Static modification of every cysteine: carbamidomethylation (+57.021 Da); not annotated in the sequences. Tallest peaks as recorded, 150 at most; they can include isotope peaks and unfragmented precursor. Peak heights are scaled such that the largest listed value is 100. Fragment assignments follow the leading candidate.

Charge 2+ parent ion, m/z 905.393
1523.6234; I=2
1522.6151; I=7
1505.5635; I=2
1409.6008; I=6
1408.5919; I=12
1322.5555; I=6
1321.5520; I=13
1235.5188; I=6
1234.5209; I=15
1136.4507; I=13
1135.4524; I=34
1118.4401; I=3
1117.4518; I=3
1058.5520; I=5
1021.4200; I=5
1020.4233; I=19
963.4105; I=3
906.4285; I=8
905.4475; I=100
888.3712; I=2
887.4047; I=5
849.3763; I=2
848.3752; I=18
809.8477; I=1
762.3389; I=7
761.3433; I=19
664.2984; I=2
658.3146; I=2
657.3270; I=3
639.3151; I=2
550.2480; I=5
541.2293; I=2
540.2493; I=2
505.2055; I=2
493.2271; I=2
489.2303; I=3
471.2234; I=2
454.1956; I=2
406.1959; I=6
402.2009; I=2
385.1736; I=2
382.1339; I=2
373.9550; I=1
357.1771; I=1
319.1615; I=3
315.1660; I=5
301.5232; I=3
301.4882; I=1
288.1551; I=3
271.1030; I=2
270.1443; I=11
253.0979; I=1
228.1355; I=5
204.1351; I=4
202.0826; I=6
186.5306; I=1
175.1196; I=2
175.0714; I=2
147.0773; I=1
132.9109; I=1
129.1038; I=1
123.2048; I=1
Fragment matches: y2 +GK 204.1351 | y3 +D 319.1615 | y4 +S 406.1959 | y5 +S 493.2271 | y6 +G 550.2480 | y7 +N 664.2984 | y8 +P 761.3433 | y9 +S 848.3752 | y10 +D 963.4105 | y11 +G 1020.4233 | y12 +D 1135.4524 | y13 +V 1234.5209 | y14 +S 1321.5520 | y15 +S 1408.5919 | y16 +N 1522.6151 | b2 +SS 175.0714 | b3 +I 288.1551 | b4 +N 402.2009 | b5 +S 489.2303 | y1-18 129.1038 | y12-18 1117.4518 | y17-17^2+ 809.8477 | b3-18 270.1443 | b4-17 385.1736 | b5-18 471.2234 | b7-18 657.3270 | a2 147.0773 | int NS 202.0826 | int IN 228.1355 | int SIN 315.1660 | y9 iso1 849.3763 | y11 iso1 1021.4200 | y12 iso1 1136.4507 | y13 iso1 1235.5188 | y14 iso1 1322.5555 | y15 iso1 1409.6008 | y16 iso1 1523.6234
Call: SSINSSVDGDSPNGSSDGK, probability 0.99
Mods: none
Elemental formula: C69H112N22O35
Calculated mass: 1808.7660 Da
Share of listed intensity explained: 61%
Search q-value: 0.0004
Protein match: TBC1 domain family member 23 (TBC1D23, Q5F415)
Location: 458-476

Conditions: Sample details: organism: Gallus gallus; fraction: high-pH fraction 7. Proteins were cut into peptides with trypsin. Instrument used: Q Exactive. Fragmentation used: HCD.